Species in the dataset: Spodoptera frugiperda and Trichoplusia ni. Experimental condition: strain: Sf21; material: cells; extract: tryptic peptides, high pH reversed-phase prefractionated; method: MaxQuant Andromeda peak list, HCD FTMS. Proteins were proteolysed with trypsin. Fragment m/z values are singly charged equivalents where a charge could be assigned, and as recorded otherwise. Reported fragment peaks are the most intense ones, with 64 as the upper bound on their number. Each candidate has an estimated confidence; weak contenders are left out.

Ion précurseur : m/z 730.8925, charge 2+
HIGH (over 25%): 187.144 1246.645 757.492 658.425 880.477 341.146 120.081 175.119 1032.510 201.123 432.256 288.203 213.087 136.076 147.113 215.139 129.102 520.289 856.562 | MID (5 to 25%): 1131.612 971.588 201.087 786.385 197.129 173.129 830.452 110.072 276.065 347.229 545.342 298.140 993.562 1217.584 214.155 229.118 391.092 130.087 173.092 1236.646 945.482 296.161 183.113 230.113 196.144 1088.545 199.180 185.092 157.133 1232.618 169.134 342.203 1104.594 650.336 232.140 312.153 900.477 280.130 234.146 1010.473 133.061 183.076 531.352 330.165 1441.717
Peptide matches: {"TLDC(cam)DVVLISIGR": 0.50, "TIDC(cam)DVVLISIGR": 0.50}
Leucine and isoleucine cannot be told apart here.
Assigned peaks under the best match: 175.119 y1; 232.140 y2; 432.256 y4; 545.342 y5; 658.425 y6; 757.492 y7; 856.562 y8; 971.588 y9; 1131.612 y10; 1246.645 y11; 215.139 b2; 330.165 b3; 197.129 b2-H2O; 312.153 b3-H2O; 187.144 a2; 391.092 DC(cam)D internal